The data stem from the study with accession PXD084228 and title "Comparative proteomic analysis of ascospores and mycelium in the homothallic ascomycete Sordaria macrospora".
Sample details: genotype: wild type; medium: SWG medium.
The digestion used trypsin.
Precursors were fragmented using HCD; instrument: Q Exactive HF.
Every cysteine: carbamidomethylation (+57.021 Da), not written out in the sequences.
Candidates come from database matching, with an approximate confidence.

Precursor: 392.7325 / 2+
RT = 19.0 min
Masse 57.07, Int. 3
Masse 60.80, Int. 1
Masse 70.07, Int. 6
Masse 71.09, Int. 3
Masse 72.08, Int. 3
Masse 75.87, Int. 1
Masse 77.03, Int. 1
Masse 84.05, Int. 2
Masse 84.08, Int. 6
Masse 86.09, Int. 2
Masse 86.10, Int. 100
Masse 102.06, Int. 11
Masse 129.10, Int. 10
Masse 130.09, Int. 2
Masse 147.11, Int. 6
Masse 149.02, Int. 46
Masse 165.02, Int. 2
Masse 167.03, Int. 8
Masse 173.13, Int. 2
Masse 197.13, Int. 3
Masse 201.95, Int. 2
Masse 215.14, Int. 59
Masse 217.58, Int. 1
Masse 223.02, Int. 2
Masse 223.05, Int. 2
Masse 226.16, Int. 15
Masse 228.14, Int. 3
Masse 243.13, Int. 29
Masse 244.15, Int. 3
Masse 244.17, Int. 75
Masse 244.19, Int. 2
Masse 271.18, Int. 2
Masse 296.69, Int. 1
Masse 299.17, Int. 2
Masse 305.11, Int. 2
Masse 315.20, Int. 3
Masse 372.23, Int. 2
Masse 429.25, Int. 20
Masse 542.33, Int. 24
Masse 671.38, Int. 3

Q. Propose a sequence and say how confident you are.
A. LELGGAPK, confident

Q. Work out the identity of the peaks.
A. 70.07 [Imm-P], 84.05 [Imm-E-H2O], 84.08 [Imm-K-NH3], 86.10 [Imm-L/I], 102.06 [Imm-E], 129.10 [y1-H2O], 130.09 [y1-NH3], 147.11 [y1], 215.14 [a2], 226.16 [y2-H2O], 228.14 [int LGG], 243.13 [b2], 244.17 [y2], 299.17 [int LGGA], 315.20 [y3], 372.23 [y4], 429.25 [y5], 542.33 [y6], 671.38 [y7]